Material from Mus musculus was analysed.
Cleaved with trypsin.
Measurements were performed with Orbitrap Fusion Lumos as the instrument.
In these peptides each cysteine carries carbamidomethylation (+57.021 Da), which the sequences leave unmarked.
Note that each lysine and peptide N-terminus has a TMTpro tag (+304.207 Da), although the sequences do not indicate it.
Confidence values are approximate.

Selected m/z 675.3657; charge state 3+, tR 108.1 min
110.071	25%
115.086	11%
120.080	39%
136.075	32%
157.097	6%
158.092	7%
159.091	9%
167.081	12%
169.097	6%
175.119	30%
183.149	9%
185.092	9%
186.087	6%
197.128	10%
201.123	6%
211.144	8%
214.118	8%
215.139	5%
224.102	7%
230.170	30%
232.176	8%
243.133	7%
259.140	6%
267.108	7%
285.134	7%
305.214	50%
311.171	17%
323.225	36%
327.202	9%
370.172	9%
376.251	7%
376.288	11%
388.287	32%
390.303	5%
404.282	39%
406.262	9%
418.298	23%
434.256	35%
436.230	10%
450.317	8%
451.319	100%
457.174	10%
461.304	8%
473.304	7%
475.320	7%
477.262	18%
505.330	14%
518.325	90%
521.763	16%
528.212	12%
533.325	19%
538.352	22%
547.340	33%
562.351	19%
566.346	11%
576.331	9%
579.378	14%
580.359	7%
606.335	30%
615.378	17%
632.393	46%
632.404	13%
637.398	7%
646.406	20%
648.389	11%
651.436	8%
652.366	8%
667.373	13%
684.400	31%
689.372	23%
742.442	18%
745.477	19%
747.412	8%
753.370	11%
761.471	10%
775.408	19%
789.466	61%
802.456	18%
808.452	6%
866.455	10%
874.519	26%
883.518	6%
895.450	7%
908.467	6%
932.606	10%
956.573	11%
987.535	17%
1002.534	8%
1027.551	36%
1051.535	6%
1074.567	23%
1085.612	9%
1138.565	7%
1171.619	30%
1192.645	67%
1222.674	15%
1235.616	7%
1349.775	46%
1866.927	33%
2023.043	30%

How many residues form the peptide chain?
Peptide length = 15 residues.

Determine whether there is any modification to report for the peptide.
Affirmative: oxidation on M10.

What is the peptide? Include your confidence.
EIELPSGQLM(ox)GLFNR
Match probability: 99%

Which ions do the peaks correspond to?
120.080: Imm-F; 158.092: y(1)-NH3+; 175.119: y(1)+; 305.214: intact tag; 406.262: a(1)+; 434.256: b(1)+; 436.230: y(3)+; 547.340: b(2)+; 606.335: y(5)+; 648.389: a(3)+; 689.372: y(6)-CH4SO+; 753.370: y(6)+; 761.471: a(4)+; 789.466: b(4)+; 802.456: y(7)-CH4SO+; 866.455: y(7)+; 987.535: y(9)-CH4SO+; 1051.535: y(9)+; 1074.567: y(10)-CH4SO+; 1138.565: y(10)+; 1171.619: y(11)-CH4SO+; 1235.616: y(11)+

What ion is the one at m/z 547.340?
m/z 547.340 is assigned as b(2)+, that is, the first 2 residues (EI), charge 1+.

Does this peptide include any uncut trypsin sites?
No site was missed.

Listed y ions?
y1, y3, y5, y6, y7, y9, y10 and y11.